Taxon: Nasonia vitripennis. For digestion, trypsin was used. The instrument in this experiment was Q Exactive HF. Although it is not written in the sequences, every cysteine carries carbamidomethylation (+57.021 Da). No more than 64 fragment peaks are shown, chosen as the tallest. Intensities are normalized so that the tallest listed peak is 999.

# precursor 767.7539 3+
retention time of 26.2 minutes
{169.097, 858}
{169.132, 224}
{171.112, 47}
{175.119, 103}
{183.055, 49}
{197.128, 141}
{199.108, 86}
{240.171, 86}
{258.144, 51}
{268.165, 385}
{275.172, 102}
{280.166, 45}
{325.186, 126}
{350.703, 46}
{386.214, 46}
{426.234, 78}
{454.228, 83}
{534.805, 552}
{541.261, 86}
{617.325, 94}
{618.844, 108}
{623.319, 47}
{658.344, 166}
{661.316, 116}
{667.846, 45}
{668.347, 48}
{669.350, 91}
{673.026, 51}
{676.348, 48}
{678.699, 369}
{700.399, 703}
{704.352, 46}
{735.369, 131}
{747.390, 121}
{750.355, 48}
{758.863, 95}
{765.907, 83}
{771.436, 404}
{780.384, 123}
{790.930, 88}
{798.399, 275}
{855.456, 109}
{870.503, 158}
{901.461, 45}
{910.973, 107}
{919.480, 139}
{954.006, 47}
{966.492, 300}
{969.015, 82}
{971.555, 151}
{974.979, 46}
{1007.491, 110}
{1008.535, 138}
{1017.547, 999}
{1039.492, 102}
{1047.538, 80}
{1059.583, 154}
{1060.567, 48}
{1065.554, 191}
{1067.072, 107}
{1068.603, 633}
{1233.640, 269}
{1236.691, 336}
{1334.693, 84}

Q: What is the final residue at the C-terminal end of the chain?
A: K (lysine).

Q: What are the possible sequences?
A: APVPVQESKEPAPTVAPAKEQK - 99%

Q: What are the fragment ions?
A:
275.172 → y2
700.399 → y6
350.703 → y6 2+
771.436 → y7
386.214 → y7 2+
870.503 → y8
971.555 → y9
1068.603 → y10
534.805 → y10 2+
1236.691 → y12
618.844 → y12 2+
790.930 → y15 2+
855.456 → y16 2+
919.480 → y17 2+
969.015 → y18 2+
1017.547 → y19 2+
678.699 → y19 3+
1067.072 → y20 2+
169.097 → b2
268.165 → b3
1065.554 → b10
1233.640 → b12
617.325 → b12 2+
765.907 → b15 2+
258.144 → y2-NH3
910.973 → y17-NH3 2+
1008.535 → y19-H2O 2+
704.352 → b7-NH3
1047.538 → b10-H2O
240.171 → a3
169.132 → internal-PV-CO
171.112 → internal-VA
197.128 → internal-PV
199.108 → internal-PT
325.186 → internal-PVQ
426.234 → internal-KEPA
454.228 → internal-PVQE
541.261 → internal-PVQES
669.350 → internal-PVQESK